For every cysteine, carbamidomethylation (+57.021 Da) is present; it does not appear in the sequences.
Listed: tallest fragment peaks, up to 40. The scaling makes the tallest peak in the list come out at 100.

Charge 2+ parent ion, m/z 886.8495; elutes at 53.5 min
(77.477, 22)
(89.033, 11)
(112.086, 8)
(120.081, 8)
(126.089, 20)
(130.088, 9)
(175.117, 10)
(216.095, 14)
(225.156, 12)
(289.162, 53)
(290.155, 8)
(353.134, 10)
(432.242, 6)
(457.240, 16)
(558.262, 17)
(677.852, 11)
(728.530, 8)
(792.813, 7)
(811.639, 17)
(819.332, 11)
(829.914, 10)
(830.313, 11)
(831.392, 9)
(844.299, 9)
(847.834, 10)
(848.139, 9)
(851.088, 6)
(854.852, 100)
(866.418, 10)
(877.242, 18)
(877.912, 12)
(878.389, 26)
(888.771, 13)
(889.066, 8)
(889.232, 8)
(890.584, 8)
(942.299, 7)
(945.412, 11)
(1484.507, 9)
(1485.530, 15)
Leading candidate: SYFEM[Oxidation]MDSSVPGDNR with a sodium ion in place of a proton (+21.982 Da); the site is not settled
Confidence: 0.20
Could also be: SYFEMM[Oxidation]DSSVPGDNR with a sodium ion in place of a proton (+21.982 Da); the site is not settled (prob. 0.20)
Fragment assignments, assuming the first:
175.117: y1
289.162: y2
558.262: y5
831.392: y8
942.299: b7
1484.507: b13
112.086: R-17 immonium
120.081: F immonium

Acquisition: Taxon: Haloferax mediterranei ATCC 33500. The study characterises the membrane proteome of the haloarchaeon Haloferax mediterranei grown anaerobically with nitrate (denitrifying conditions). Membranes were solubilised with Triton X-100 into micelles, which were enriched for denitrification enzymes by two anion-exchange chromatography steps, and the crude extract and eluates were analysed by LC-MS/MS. Sample conditions: strain: R-4 (ATCC 33500); material: membrane fraction (detergent micelles); genotype: wild type; treatment: anaerobic with 50 mM nitrate (denitrifying); time: 6 days anaerobic incubation; medium: 20% salt water with 0.5% yeast extract; extract: Triton X-100 solubilised membrane proteins; method: reversed-phase peptide LC, positive ESI QTOF, Auto MS/MS. The digest was prepared with trypsin. For these spectra the fragmentation method was CID.